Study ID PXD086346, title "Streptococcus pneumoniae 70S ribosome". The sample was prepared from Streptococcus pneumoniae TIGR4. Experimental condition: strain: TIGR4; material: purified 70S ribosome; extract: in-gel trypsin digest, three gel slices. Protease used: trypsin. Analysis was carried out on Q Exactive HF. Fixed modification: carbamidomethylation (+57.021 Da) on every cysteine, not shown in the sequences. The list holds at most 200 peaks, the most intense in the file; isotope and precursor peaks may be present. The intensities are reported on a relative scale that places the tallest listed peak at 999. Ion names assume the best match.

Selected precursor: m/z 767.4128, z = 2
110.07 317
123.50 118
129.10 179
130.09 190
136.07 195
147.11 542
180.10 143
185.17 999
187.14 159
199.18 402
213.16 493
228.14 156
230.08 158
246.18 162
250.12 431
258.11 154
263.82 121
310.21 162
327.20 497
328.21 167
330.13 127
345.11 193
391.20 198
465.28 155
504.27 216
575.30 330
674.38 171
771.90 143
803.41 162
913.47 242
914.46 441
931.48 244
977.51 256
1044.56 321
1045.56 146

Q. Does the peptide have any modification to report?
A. None.

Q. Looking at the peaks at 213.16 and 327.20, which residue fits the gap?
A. The two peaks differ by 114.04; this matches asparagine (N), residue mass 114.04.

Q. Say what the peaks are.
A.
| m/z | ion |
|---|---|
| 147.11 | y1 +K |
| 246.18 | y2 +V |
| 504.27 | y4 +EE |
| 575.30 | y5 +A |
| 674.38 | y6 +V |
| 803.41 | y7 +E |
| 931.48 | y8 +Q |
| 1044.56 | y9 +L |
| 213.16 | b2 +VI |
| 327.20 | b3 +N |
| 129.10 | y1-H2O |
| 130.09 | y1-NH3 |
| 913.47 | y8-H2O |
| 914.46 | y8-NH3 |
| 185.17 | a2 |
| 228.14 | int(IN) |
| 258.11 | int(QE) |
| 391.20 | int(INY) |
| 136.07 | imm. Y |
| 1045.56 | y9 13C |

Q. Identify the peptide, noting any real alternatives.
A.
- VINYLQEVAEEVK (confidence 99%)